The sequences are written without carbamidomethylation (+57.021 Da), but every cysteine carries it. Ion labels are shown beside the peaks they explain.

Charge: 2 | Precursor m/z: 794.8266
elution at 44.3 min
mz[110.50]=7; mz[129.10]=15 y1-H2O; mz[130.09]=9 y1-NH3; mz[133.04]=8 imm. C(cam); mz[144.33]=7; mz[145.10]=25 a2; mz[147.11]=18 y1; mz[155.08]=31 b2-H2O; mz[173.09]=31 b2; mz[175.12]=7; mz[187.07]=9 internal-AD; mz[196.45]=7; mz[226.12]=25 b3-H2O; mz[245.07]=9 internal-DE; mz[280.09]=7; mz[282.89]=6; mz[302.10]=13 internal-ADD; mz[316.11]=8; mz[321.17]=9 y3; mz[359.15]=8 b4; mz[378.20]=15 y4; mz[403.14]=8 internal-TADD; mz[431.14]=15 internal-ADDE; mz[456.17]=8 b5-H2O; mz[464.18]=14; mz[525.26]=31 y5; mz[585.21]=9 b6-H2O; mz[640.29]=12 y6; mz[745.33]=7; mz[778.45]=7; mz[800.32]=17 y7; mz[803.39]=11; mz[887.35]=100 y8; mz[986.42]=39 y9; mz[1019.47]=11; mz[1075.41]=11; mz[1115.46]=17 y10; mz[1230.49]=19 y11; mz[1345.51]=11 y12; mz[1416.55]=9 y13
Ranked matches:
1. ATADDEVSCDFGSSK	99%
Molecular formula: C63H97N17O29S | Calculated monoisotopic mass: 1587.6359 Da | Mass error: +1.7 ppm | Intensity explained: 83% | Cleavages seen: 12 of 14 | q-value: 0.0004 | Organism: Sparus aurata | Stretches of unproven order: A1-T2

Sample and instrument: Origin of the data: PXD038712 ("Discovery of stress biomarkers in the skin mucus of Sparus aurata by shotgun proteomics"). Species of origin: Sparus aurata. The sample: material: skin mucus; treatment: repeated net-handling. Digest: trypsin. Mass spectrometer used: Q Exactive.